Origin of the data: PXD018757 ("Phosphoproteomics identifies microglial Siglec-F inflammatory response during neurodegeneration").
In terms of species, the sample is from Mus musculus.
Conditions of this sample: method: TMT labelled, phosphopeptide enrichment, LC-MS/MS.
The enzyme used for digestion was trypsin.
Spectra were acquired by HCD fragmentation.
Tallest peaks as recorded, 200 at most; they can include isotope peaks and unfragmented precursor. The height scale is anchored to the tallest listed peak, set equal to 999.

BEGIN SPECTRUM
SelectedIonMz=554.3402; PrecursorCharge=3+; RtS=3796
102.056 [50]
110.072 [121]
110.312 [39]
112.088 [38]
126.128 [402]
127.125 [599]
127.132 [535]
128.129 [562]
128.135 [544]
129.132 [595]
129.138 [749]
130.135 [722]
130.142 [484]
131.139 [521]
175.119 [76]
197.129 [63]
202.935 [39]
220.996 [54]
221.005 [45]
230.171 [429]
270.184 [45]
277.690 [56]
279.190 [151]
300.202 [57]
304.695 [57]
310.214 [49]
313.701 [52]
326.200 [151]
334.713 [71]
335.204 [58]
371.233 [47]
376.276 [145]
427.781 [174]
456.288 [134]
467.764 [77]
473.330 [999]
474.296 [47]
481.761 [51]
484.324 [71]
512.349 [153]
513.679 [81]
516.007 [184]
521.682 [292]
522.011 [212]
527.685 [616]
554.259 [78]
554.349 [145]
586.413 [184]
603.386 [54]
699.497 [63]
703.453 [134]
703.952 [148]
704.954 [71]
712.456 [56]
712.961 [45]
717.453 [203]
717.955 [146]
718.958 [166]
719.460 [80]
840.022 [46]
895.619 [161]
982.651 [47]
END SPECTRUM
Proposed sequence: [TMT6plex]-GRRS[Phospho]PVLLPK[TMT6plex]
Reliability: very high
Modified residues: a TMT 6/10/11-plex tag on the N-terminus, phosphorylation on S4 and a TMT 6/10/11-plex tag on K10
Formula: C66[13C]8H132N19[15N]2O19P
Theoretical neutral mass: 1659.9955 Da
Error: +2.0 ppm
Matched intensity: 66%
Backbone bonds with an ion: 6 of 9
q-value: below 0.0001
Source protein: Protein bicaudal D homolog 2 (Bicd2, Q921C5)
Observed mass: 1659.999 Da
Assigned peaks: 112.088 imm R-NH3 | 126.128 tag reporter | 127.125 tag reporter | 127.132 tag reporter | 128.129 tag reporter | 128.135 tag reporter | 129.132 tag reporter | 129.138 tag reporter | 130.135 tag reporter | 130.142 tag reporter | 131.139 tag reporter | 230.171 cleaved tag | 300.202 b3++ | 310.214 int PVL | 334.713 b4-H3PO4++ | 376.276 y1 | 473.330 y2 | 481.761 b6++ | 521.682 p-H3PO4+++ | 586.413 y3 | 699.497 y4 | 895.619 y6